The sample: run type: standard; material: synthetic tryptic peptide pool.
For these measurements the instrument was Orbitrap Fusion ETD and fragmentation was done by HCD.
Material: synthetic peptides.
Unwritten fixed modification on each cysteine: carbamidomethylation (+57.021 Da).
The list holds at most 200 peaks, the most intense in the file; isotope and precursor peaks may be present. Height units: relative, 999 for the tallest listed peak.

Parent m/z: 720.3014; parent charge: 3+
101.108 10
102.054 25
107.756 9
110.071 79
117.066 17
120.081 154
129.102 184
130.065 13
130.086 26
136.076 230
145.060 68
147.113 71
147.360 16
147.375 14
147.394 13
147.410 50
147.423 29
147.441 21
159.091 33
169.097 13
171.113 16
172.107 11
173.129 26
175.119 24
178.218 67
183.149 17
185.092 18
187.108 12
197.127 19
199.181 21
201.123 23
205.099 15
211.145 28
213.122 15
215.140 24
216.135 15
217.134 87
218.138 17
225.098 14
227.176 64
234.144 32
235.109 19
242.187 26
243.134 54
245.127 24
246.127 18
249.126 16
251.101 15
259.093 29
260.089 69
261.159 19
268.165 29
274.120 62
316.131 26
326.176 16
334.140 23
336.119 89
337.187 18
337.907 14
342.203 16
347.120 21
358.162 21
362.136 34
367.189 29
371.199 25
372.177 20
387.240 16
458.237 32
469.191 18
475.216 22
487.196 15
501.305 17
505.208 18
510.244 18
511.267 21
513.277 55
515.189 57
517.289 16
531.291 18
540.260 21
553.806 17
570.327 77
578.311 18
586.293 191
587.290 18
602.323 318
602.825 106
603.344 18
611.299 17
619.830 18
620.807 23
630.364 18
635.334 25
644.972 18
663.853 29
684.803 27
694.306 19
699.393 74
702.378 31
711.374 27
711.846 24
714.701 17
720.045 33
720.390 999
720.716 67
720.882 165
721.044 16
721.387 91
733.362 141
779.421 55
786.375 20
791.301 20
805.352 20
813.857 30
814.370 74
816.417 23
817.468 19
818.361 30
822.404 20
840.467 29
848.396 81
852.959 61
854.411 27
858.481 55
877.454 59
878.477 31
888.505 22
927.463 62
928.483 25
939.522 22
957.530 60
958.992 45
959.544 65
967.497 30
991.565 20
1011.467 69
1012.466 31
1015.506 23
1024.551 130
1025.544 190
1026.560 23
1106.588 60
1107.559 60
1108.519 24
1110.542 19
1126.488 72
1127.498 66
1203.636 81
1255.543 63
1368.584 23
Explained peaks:
* 147.113 = y1 +K
* 234.144 = y2 +S
* 371.199 = y3 +H
* 458.237 = y4 +S
* 586.293 = y6 +GA
* 733.362 = y7 +F
* 367.189 = y7(2+)
* 848.396 = y8 +D
* 1011.467 = y9 +Y
* 1126.488 = y10 +D
* 1255.543 = y11 +E
* 1368.584 = y12 +L
* 684.803 = y12(2+)
* 813.857 = y14(2+) +EE
* 145.060 = b2 +SG
* 260.089 = b3 +D
* 347.120 = b4 +S
* 791.301 = b7 +WEE
* 129.102 = y1-H2O
* 130.086 = y1-NH3
* 216.135 = y2-H2O
* 511.267 = y5-H2O
* 805.352 = y14-NH3(2+)
* 515.189 = b5-H2O
* 117.066 = a2
* 358.162 = internal LED
* 372.177 = internal EEL
* 101.108 = K immonium
* 102.054 = E immonium
* 110.071 = H immonium
* 120.081 = F immonium
* 136.076 = Y immonium
* 159.091 = W immonium
* 587.290 = y6 13C
* 1012.466 = y9 13C
* 1127.498 = y10 13C
Best candidate: SGDSWEELEDYDFGASHSK
Assignment confidence: 0.99
Next best: none in contention
Error: +2.8 ppm
Intensity explained: 29%
Backbone bonds with an ion: 15 of 18
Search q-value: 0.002
Precursor neutral mass: 2157.882 Da
Stretches of unproven order: S1-G2, G14-A15